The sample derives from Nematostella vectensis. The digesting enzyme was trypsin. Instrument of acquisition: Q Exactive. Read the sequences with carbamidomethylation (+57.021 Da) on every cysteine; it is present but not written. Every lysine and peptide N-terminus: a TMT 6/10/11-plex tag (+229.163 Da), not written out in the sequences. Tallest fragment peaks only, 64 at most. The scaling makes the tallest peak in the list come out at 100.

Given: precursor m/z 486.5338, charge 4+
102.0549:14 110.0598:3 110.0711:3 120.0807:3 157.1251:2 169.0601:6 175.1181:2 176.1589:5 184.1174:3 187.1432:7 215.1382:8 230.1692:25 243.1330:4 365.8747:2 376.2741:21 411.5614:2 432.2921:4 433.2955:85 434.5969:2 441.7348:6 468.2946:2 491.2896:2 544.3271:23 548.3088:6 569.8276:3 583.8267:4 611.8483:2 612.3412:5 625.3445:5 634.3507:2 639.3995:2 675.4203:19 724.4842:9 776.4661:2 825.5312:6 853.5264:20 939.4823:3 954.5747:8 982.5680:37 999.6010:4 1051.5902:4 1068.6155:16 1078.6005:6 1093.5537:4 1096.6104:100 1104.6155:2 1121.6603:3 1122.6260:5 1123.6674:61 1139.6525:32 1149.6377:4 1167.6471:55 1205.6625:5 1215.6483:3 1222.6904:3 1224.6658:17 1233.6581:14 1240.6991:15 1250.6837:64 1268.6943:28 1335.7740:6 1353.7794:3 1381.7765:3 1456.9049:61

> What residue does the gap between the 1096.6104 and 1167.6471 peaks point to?
The residue mass of alanine (A) is 71.0371, which matches the gap of 71.0367.

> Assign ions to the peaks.
376.2741 = y1, 433.2955 = y2, 675.4203 = y4, 776.4661 = y5, 184.1174 = b1 2+, 724.4842 = b2, 853.5264 = b3, 982.5680 = b4, 1096.6104 = b5, 1167.6471 = b6, 1268.6943 = b7, 1381.7765 = b8, 544.3271 = y3-H2O, 1078.6005 = b5-H2O, 1149.6377 = b6-H2O, 1250.6837 = b7-H2O, 825.5312 = a3, 954.5747 = a4, 1068.6155 = a5, 1139.6525 = a6, 1240.6991 = a7, 1353.7794 = a8, 187.1432 = int(TL-CO), 215.1382 = int(TL), 243.1330 = int(LE), 102.0549 = immonium E, 110.0711 = immonium H, 230.1692 = tag ion

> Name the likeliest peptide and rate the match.
HKEENATLEGK
Confidence: 0.99

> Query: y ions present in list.
y1, y2, y4 and y5.

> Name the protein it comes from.
Calcium-transporting ATPase (NEMVEDRAFT_v1g166010, A7S3H9), residues 295 to 305.